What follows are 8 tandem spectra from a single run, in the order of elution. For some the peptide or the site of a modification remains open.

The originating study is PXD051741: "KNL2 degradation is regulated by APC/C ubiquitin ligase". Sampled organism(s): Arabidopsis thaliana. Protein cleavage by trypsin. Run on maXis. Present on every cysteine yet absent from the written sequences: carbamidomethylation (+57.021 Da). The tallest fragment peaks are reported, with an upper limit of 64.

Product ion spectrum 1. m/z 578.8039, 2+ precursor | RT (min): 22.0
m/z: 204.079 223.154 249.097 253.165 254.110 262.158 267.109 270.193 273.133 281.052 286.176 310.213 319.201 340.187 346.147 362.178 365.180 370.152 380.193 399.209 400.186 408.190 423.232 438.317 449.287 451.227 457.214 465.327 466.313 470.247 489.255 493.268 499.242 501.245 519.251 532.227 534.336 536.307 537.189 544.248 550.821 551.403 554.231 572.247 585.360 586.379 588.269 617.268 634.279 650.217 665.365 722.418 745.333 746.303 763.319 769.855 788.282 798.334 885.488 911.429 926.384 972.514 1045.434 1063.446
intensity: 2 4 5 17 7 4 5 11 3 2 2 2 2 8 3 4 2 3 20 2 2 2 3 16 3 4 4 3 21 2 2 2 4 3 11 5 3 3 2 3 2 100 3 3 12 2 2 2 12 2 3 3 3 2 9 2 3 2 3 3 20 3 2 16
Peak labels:
- b3-H2O, 254.110
- a5, 544.248
- b5-H2O, 554.231
- b5, 572.247
- y5, 585.360
- y6, 722.418
- b7, 798.334
- y7, 885.488
- b8, 911.429
- y8, 972.514
Peptide: SPSYHPELVK
Conf.: 90%
Mods: none; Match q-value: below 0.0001; Neutral mass: 1155.593 Da

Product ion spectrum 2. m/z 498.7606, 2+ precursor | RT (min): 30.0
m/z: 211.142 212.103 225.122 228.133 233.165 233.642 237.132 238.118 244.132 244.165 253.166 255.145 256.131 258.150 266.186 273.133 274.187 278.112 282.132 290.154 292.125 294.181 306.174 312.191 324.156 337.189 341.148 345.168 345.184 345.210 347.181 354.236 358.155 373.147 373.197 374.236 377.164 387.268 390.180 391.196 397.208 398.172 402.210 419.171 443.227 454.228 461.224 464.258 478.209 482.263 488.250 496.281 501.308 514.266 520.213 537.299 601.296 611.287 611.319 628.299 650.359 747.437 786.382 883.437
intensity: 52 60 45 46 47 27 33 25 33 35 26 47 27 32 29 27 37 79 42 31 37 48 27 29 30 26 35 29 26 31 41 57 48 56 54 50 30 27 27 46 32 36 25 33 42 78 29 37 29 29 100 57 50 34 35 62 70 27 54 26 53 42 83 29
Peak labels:
- b2, 211.142
- y3, 397.208
- y4, 454.228
- y5, 601.296
- y7, 786.382
- y8, 883.437
Peptide: LPGQFGSYK
Conf.: 90%
Mods: none; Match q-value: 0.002; Neutral mass: 995.507 Da

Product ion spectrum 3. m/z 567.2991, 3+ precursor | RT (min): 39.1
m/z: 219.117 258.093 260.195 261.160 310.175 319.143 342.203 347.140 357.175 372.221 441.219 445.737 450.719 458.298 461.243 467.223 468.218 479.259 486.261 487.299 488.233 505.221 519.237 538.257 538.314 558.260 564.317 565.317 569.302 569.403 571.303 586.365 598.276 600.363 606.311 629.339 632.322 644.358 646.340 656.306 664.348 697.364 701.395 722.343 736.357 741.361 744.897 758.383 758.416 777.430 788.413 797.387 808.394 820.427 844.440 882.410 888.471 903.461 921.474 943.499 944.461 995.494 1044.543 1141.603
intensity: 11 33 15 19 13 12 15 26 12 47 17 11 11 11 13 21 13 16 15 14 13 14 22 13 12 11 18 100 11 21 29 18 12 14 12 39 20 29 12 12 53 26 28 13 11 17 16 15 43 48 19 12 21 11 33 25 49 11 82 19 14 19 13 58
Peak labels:
- y2, 260.195
- y4-NH3, 486.261
- y10++, 571.303
- y6, 697.364
- y7, 844.440
- y8, 943.499
- y9, 1044.543
- y10, 1141.603
Peptide: LVGSMAPTVFGHQDIK
Conf.: 90%
Mods: none; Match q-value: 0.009; Neutral mass: 1698.875 Da

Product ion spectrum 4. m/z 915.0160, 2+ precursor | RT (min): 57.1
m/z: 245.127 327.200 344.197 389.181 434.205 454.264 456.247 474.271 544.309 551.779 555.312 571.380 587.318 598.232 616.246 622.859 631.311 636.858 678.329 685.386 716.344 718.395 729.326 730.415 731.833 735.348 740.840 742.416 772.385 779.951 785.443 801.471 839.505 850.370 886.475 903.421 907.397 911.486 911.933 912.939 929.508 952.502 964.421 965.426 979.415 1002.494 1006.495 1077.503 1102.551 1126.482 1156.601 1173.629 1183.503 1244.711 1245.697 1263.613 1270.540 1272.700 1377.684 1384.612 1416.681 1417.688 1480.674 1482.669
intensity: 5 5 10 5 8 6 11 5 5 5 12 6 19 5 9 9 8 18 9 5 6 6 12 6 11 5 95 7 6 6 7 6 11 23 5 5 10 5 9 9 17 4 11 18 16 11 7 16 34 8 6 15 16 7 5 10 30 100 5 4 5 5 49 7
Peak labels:
- b3, 327.200
- b4, 456.247
- b5, 555.312
- y5, 571.380
- y7, 801.471
- b9-H2O, 911.486
- b9, 929.508
Peptide: NIVEVSSSIVETPITIK
Conf.: 90%
Mods: none; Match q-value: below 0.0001; Neutral mass: 1828.017 Da

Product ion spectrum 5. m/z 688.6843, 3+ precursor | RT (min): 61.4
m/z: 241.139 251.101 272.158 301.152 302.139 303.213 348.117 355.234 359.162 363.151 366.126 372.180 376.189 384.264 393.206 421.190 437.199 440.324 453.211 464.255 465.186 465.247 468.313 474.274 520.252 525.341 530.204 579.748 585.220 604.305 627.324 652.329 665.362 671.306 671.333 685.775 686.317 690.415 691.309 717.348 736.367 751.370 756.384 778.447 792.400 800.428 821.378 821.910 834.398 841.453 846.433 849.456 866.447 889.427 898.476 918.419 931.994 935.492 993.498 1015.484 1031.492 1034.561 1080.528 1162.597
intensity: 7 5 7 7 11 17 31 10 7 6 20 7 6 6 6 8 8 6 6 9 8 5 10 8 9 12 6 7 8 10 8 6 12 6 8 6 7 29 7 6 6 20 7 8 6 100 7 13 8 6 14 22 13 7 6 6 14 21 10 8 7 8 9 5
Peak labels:
- y2, 303.213
- b3-H2O, 348.117
- b3, 366.126
- y6++, 376.189
- int. SYVS, 437.199
- int. SVEH, 453.211
- y5, 604.305
- y6, 751.370
- y14++, 800.428
- y15-NH3++, 841.453
- y8, 935.492
- y9, 1034.561
Peptide: DSYVSVEHLVLAFADDKR
Conf.: 90%
Mods: none; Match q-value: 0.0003; Neutral mass: 2063.031 Da

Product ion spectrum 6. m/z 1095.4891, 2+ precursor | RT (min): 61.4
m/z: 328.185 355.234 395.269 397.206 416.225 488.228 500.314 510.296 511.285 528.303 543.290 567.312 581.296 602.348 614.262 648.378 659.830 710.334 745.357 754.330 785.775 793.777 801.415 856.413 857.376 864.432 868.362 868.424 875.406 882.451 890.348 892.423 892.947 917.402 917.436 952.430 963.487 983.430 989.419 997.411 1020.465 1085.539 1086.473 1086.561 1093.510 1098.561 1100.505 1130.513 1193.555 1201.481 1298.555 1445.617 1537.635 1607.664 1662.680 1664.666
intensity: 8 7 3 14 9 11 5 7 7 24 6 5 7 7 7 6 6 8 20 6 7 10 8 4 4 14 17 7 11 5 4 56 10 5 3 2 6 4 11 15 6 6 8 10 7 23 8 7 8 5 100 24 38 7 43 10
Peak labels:
- b3, 328.185
- b4-H2O, 397.206
- b5-H2O, 510.296
- b5, 528.303
- b6-H2O, 567.312
- y5, 581.296
- b7, 745.357
- a8, 864.432
- y8, 868.362
- b8, 892.423
- y18++, 989.419
- y9, 997.411
- p-H2O++, 1086.473
- b11, 1193.555
- y11, 1201.481
- y12, 1298.555
- y13, 1445.617
- y15, 1662.680
Peptide: IVDSIGCFPGFEDGDFESAK
Conf.: 90%
Mods: only the fixed ones; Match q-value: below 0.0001; Neutral mass: 2188.964 Da

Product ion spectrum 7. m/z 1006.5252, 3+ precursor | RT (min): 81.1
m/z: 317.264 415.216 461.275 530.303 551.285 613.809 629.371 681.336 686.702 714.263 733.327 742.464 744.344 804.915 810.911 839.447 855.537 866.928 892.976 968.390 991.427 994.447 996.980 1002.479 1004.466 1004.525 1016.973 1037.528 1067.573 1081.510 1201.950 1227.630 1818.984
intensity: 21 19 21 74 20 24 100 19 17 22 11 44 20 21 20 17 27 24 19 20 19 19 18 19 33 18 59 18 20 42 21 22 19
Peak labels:
- y4, 530.303
- y5, 629.371
- y7, 855.537
- y16++, 892.976
Peptide: YQGIGLDEMLLNEATENTGLLLVQVQR
Conf.: 60%
Competing matches: another sequence or form 40%
Neutral mass: 3016.554 Da

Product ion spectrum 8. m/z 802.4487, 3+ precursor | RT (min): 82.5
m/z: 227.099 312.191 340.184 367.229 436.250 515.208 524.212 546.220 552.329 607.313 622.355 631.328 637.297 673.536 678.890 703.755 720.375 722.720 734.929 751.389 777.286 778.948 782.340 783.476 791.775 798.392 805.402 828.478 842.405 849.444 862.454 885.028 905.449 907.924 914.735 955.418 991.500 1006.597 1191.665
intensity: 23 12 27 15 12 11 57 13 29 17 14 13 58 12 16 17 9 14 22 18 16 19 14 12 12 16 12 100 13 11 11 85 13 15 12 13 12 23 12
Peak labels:
- int. PEL, 340.184
- b4, 524.212
- y11++, 622.355
- b5, 637.297
- y12++, 678.890
- y14++, 778.948
- y15++, 828.478
- b7, 849.444
- b15-H2O++, 862.454
- y16++, 885.028
Peptide: (pyro)-QWPELIVSLLSNIHQLPAHVK
Conf.: 90%
Mods: cyclisation to pyroglutamate on the N-terminus; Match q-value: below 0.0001; Neutral mass: 2404.324 Da